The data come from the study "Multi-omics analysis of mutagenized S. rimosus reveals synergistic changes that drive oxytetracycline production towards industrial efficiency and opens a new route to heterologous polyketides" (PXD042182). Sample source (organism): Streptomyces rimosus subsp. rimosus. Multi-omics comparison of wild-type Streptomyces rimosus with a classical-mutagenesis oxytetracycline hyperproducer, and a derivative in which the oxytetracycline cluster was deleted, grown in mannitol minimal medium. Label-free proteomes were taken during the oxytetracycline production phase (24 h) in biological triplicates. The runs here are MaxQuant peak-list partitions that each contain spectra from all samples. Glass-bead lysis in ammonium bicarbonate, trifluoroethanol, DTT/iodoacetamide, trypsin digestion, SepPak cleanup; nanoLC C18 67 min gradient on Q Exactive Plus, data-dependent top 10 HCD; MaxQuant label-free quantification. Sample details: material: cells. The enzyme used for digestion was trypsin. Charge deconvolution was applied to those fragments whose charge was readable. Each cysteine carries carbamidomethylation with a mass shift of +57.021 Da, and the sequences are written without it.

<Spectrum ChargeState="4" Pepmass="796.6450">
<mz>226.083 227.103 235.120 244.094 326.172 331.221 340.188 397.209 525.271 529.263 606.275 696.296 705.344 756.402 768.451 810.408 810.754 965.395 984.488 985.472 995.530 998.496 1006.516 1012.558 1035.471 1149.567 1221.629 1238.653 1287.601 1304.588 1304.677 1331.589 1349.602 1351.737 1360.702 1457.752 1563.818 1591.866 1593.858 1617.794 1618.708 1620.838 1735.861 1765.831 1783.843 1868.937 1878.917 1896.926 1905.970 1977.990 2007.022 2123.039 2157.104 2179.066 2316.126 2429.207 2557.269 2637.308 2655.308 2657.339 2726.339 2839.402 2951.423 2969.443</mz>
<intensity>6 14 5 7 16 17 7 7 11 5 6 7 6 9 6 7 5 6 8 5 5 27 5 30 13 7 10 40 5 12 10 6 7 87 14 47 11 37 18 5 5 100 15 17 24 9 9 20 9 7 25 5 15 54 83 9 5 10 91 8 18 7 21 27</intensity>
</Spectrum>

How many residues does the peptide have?
A total of 29 residues.

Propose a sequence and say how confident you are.
TIENAPEIHGDTGLDGPDLPEPNIELDRR (firm)

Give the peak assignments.
1620.838 = y14 | 2655.308 = y24 | 1351.737 = y11 | 2316.126 = y21 | 2179.066 = y20 | 1238.653 = y10 | 1012.558 = y8 | 2969.443 = y27 | 2007.022 = y18 | 2951.423 = y27-H2O | 2726.339 = y25 | 331.221 = y2 | 326.172 = b3-H2O | 1735.861 = y15 | 227.103 = internal PE | 1563.818 = y13 | 1221.629 = y10-NH3 | 2637.308 = y24-H2O | 2429.207 = y22 | 1905.970 = y17 | 244.094 = internal EN | 1149.567 = y21-H2O(2+) | 340.188 = internal PEI | 810.408 = y22(3+) | 226.083 = internal EN-H2O | 995.530 = y8-NH3 | 529.263 = b5

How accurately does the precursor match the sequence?
Against the calculated m/z of 796.6443, the error is +0.9 ppm.